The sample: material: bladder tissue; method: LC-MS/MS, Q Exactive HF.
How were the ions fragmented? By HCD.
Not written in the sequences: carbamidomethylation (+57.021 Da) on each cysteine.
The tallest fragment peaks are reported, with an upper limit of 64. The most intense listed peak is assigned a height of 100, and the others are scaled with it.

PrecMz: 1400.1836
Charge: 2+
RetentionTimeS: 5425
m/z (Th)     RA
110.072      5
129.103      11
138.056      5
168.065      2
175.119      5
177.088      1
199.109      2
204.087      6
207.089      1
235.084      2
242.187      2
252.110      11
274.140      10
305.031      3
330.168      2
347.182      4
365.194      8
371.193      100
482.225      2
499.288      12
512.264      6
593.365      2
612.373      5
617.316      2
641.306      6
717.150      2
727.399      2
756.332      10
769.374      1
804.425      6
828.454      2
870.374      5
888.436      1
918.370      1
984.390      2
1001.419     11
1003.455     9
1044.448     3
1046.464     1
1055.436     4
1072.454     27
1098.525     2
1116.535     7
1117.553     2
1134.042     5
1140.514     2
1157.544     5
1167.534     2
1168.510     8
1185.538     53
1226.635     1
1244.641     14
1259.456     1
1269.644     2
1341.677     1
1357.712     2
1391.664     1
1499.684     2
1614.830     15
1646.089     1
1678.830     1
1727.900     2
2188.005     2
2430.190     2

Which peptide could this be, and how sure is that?
HNLFEDNMALPSESVSSLTDLKPPTG
Estimated confidence: 99%

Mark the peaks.
371.193: y(4), 1185.538: b(10), 1072.454: b(9), 1614.830: y(16), 499.288: y(5), 1001.419: b(8), 252.110: b(2), 274.140: y(3), 756.332: b(6), 365.194: b(3), 1168.510: b(10)-NH3, 641.306: b(5), 512.264: b(4), 1157.544: a(10), 110.072: imm(H), 870.374: b(7), 612.373: y(6), 347.182: b(3)-H2O, 1055.436: b(9)-NH3, 1727.900: y(17), 2188.005: b(20), 828.454: y(8), 199.109: internal PT, 984.390: b(8)-NH3, 1167.534: b(10)-H2O, 330.168: internal LTD, 235.084: b(2)-NH3, 242.187: internal LK, 727.399: y(7), 1391.664: precursor-NH3++, 177.088: y(2)

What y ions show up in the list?
y2, y3, y4, y5, y6, y7, y8, y16 and y17.

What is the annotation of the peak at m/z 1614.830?
m/z 1614.830: y(16), the last 16 residues (PSESVSSLTDLKPPTG), charge 1+.

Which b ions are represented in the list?
b2, b3, b4, b5, b6, b7, b8, b9, b10 and b20.

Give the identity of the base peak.
The m/z 371.193 peak is y(4), meaning the last 4 residues (PPTG), charge 1+.